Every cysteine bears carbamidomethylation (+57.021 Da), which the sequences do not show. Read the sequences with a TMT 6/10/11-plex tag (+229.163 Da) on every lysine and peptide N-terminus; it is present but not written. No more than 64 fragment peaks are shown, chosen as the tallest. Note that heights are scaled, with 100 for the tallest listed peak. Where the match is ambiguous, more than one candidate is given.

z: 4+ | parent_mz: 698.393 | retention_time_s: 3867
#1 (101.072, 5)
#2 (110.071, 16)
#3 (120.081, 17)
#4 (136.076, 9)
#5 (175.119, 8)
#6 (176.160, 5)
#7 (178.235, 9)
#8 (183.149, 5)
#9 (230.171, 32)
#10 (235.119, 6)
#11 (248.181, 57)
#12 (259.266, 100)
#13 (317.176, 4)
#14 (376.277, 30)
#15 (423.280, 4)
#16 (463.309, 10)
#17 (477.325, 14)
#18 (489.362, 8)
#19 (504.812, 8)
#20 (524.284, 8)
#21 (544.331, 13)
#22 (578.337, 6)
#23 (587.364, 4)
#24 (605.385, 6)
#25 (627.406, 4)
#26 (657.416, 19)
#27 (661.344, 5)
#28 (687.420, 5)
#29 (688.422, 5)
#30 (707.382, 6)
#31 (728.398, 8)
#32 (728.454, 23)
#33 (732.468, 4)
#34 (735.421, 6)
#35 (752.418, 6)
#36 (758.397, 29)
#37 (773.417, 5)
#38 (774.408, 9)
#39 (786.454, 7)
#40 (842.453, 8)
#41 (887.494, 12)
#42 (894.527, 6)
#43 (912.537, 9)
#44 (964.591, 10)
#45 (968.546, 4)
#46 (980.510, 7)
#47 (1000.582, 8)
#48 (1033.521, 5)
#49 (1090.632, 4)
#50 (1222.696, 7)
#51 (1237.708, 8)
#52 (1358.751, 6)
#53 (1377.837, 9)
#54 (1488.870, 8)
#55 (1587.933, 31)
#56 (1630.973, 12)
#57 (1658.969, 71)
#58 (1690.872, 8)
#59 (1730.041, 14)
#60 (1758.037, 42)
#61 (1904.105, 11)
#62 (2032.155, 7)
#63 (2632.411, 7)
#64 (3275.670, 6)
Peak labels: [(175.119, "y1"), (524.284, "y4"), (661.344, "y5"), (758.397, "y6"), (1033.521, "y8"), (1090.632, "b5"), (1488.870, "b8"), (1587.933, "b9"), (1658.969, "b10"), (1758.037, "b11"), (842.453, "y14-NH3^2"), (1358.751, "b7-NH3"), (1630.973, "a10"), (1730.041, "a11"), (101.072, "imm(Q)"), (110.071, "imm(H)"), (120.081, "imm(F)"), (136.076, "imm(Y)"), (230.171, "intact tag")]
Top hit: QKYPDREIVAVFQPHTFTR
Certainty: 0.99
Could also be: none found
Mods: only the fixed ones
Chemical formula: C123[13C]8H202N32[15N]2O33
Monoisotopic mass: 2789.5383 Da
Protein's organism: Bacillus subtilis
Observed mass: 2789.543 Da

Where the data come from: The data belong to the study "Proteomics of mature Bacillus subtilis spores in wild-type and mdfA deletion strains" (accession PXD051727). The sample derives from Bacillus subtilis PY79. Conditions of this sample: strain: PY79; material: mature spores; extract: high pH reversed-phase peptide fraction; fraction: 7. Proteins were subjected to digestion with trypsin. Mass spectrometer used: Orbitrap Fusion.